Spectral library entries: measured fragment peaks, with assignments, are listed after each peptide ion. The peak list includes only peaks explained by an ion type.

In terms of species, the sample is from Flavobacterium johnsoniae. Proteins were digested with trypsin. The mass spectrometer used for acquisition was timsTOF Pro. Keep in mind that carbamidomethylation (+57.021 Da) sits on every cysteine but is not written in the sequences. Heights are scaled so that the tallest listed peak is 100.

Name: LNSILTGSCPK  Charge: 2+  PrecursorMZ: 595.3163
  297.157=20.0 b3-H2O
  315.170=10.4 b3
  325.152=15.1 y6²⁺
  438.238=41.2 y8²⁺
  481.748=12.2 y9²⁺
  524.311=20.7 b5-NH3
  530.271=9.7 y10-NH3²⁺
  548.248=27.9 y5
  631.291=11.0 y6-H2O
  649.296=100.0 y6
  762.389=55.7 y7
  875.475=11.7 y8
  962.492=23.4 y9
Confidence: 0.99

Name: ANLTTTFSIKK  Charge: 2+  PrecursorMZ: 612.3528
  275.208=3.1 y2
  299.169=9.5 b3
  383.192=6.4 b4-NH3
  388.290=7.9 y3
  400.219=5.7 b4
  475.326=8.9 y4
  519.814=3.8 y9²⁺
  568.326=15.6 y10-NH3²⁺
  576.837=7.9 y10²⁺
  584.301=3.6 b6-H2O
  622.395=17.2 y5
  723.440=17.3 y6
  806.482=9.9 y7-H2O
  819.398=3.7 b8-NH3
  824.490=55.0 y7
  907.527=6.1 y8-H2O
  925.534=100.0 y8
  1020.604=7.0 y9-H2O
  1038.620=17.8 y9
Confidence: 0.99

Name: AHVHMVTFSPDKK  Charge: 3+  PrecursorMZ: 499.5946
  288.639=54.8 b5²⁺
  368.174=52.7 VHM internal
  388.697=63.7 b7²⁺
  390.240=35.6 y3
  445.230=35.6 b4
  487.290=100.0 y4
  574.316=22.6 y5
  576.272=40.4 b5
  595.303=59.6 y10²⁺
  721.392=24.7 y6
  776.382=26.7 b7
  805.420=34.3 y7-NH3
  822.452=23.3 y7
  1010.488=13.0 b9
Confidence: 0.99

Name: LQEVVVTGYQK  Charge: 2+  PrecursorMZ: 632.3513
  242.147=9.7 b2
  371.192=29.2 b3
  442.262=23.5 a4
  470.258=26.4 b4
  495.247=10.5 y4
  596.307=67.1 y5
  677.360=15.1 y6-H2O
  695.373=68.2 y6
  794.446=55.9 y7
  893.502=39.2 y8
  1022.550=100.0 y9
Confidence: 0.99